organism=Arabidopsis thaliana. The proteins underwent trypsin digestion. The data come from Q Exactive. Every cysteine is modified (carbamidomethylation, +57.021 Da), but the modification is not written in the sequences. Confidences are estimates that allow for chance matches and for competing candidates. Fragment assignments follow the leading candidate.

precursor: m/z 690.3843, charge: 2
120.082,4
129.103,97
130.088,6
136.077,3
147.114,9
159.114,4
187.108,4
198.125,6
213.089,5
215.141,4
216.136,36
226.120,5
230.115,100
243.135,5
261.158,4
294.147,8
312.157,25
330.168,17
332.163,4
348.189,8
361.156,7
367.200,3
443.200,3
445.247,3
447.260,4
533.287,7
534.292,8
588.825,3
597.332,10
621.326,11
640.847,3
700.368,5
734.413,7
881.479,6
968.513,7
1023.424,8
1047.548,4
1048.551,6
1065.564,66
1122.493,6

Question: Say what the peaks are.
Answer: 147.114 y1 +K, 261.158 y2 +N, 348.189 y3 +S, 447.260 y4 +V, 534.292 y5 +S, 621.326 y6 +S, 734.413 y7 +L, 881.479 y8 +F, 968.513 y9 +S, 1065.564 y10 +P, 533.287 y10++, 597.332 y11++ +K, 640.847 y12++ +S, 187.108 b2 +VS, 129.103 y1-H2O, 130.088 y1-NH3, 1047.548 y10-H2O, 588.825 y11-NH3++, 159.114 a2, 332.163 int(PSF), 445.247 int(PSFL), 120.082 immonium F

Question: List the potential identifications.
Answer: VSKPSFLSSVSNK [very high, 99%]

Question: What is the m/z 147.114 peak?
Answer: m/z 147.114 represents y1, namely the last residue (K), charge 1+.

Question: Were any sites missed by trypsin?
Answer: No missed cleavages.

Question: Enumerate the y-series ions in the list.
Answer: y1, y2, y3, y4, y5, y6, y7, y8, y9, y10, y11 and y12.